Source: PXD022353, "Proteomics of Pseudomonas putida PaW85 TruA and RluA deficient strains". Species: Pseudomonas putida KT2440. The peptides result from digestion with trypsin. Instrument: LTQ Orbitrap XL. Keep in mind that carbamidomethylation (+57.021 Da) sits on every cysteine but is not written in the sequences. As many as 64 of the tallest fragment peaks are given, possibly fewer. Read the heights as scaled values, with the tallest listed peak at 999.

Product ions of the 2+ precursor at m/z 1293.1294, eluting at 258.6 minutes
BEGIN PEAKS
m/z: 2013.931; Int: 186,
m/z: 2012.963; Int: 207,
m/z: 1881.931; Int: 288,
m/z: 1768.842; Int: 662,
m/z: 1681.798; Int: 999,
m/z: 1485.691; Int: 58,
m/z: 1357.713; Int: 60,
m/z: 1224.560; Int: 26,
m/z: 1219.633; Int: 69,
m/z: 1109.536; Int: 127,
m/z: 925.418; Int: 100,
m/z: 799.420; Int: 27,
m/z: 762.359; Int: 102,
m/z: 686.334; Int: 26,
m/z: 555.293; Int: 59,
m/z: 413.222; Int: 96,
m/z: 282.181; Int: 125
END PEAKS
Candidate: GSFPALMLSPVNFDALYAQEMQR (high)
Modifications: none; Calculated monoisotopic mass: 2584.2454 Da; Intensity explained: 90%; Bond coverage: 10 of 22; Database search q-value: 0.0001; Protein: Protein-export protein SecB (secB, Q88CX7); Location: 128-150; Precursor neutral mass: 2584.244 Da
Fragment assignments:
int. PAL 282.181
int. PALM 413.222
b_6-H2O+ 555.293
y_11++ 686.334
y_6+ 762.359
b_8-H2O+ 799.420
y_7+ 925.418
y_9+ 1109.536
y_10+ 1224.560
y_12+ 1485.691
y_14+ 1681.798
y_15+ 1768.842
y_16+ 1881.931
y_17+ 2012.963